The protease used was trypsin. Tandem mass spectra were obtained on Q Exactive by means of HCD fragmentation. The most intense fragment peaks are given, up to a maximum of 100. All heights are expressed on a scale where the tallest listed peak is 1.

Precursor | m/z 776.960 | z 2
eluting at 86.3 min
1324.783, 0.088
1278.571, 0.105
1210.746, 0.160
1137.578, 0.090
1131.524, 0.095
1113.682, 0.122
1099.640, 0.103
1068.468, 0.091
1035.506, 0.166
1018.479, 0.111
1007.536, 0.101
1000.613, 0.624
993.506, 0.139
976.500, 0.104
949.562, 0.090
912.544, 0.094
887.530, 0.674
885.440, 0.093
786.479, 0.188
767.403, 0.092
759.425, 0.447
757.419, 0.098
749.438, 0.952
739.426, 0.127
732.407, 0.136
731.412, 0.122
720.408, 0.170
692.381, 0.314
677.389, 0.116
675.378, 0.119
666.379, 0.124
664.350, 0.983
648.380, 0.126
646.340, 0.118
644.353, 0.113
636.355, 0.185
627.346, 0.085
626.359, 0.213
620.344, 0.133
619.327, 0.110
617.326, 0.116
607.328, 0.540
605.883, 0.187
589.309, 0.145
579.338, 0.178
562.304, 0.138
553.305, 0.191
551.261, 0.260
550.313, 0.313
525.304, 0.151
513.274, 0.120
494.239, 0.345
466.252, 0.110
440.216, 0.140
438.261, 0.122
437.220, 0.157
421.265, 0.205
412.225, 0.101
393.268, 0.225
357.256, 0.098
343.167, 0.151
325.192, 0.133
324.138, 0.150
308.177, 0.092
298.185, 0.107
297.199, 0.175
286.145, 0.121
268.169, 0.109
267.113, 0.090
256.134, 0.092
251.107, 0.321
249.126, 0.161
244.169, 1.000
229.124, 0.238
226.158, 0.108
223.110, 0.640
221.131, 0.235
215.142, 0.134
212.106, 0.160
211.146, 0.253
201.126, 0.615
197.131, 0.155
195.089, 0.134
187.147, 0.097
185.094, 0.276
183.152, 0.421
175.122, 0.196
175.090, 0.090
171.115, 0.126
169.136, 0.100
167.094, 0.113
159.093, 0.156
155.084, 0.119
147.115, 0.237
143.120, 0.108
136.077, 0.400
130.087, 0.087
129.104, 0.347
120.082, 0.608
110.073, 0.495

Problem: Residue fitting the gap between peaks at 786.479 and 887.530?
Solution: The observed gap, 101.051, agrees with the residue mass of threonine (T), 101.048.

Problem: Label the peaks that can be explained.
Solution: 147.115: y1 +K, 244.169: y2 +P, 357.256: y3 +I, 786.479: y7, 887.530: y8 +T, 1000.613: y9 +I, 1113.682: y10 +I, 1210.746: y11 +P, 605.883: y11++, 1324.783: y13 +GG, 229.124: b2 +DL, 286.145: b3 +G, 343.167: b4 +G, 440.216: b5 +P, 553.305: b6 +I, 666.379: b7 +I, 129.104: y1-H2O, 130.087: y1-NH3, 226.158: y2-H2O, 648.380: b7-H2O, 749.438: b8-H2O, 201.126: a2, 412.225: a5, 212.106: internal GGP, 268.169: internal GPI, 325.192: internal LGGP

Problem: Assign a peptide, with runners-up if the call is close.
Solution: DLGGPIITTQVTIPK
Posterior probability: 99%

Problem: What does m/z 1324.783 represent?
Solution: Peak m/z 1324.783 -> y13: the last 13 residues (GGPIITTQVTIPK), charge 1+.

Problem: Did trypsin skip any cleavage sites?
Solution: No missed sites.